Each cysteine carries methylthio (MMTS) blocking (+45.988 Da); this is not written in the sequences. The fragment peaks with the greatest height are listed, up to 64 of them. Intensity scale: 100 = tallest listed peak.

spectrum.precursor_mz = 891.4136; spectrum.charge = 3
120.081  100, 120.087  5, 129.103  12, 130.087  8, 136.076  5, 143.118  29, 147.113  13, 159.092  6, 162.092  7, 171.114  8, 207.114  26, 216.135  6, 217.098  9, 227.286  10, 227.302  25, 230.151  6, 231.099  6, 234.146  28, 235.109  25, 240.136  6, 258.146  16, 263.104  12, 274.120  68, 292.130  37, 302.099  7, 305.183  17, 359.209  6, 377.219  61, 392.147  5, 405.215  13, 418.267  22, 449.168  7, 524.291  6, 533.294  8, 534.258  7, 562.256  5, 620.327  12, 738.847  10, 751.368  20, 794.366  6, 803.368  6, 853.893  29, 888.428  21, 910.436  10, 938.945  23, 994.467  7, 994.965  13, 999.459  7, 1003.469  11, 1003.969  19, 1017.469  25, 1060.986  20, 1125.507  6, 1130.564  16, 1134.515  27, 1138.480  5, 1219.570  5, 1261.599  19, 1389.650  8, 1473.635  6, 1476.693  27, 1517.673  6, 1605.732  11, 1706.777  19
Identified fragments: 147.113 = y1+ +K; 234.146 = y2+ +S; 305.183 = y3+ +A; 418.267 = y4+ +L; 533.294 = y5+ +D; 620.327 = y6+ +S; 751.368 = y7+ +M; 888.428 = y8+ +H; 1017.469 = y9+ +E; 1130.564 = y10+ +I; 1261.599 = y11+ +M; 1389.650 = y12+ +Q; 1476.693 = y13+ +S; 738.847 = y13++; 1605.732 = y14+ +E; 803.368 = y14++; 1706.777 = y15+ +T; 853.893 = y15++; 910.436 = y16++ +L; 938.945 = y17++ +G; 1003.469 = y18++ +E; 1060.986 = y19++ +D; 1134.515 = y20++ +F; 1219.570 = y22++ +GI; 235.109 = b2+ +FS; 292.130 = b3+ +G; 405.215 = b4+ +I; 129.103 = y1-H2O+; 130.087 = y1-NH3+; 216.135 = y2-H2O+; 258.146 = y5-H2O++; 999.459 = y9-H2O+; 794.366 = y14-H2O++; 994.467 = y18-H2O++; 1125.507 = y20-H2O++; 217.098 = b2-H2O+; 274.120 = b3-H2O+; 207.114 = a2+; 377.219 = a4+; 143.118 = GI-CO internal; 171.114 = GI internal; 231.099 = TE internal; 263.104 = FD internal; 302.099 = DEG internal; 392.147 = FDE internal; 449.168 = FDEG internal; 120.081 = immonium F; 994.965 = y18-H2O++ M+1; 1003.969 = y18++ M+1
Peptide: FSGIFDEGLTESQMIEHMSDLASK
Conf.: 99%
Competing matches: none
Elemental formula: C115H178N28O41S2
Precursor mass error: +1.6 ppm
Share of listed intensity explained: 89%
Backbone bonds with an ion: 22 of 23
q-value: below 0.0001
Precursor neutral mass: 2671.219 Da

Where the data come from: The sample was prepared from Arabidopsis thaliana. Conditions of this sample: strain: Col-0; material: seedlings, 7-day-old; extract: streptavidin pull-down of biotinylated proteins, on-bead trypsin digest. Digestion was done with trypsin. Recorded with HCD fragmentation (instrument: Orbitrap Exploris 480).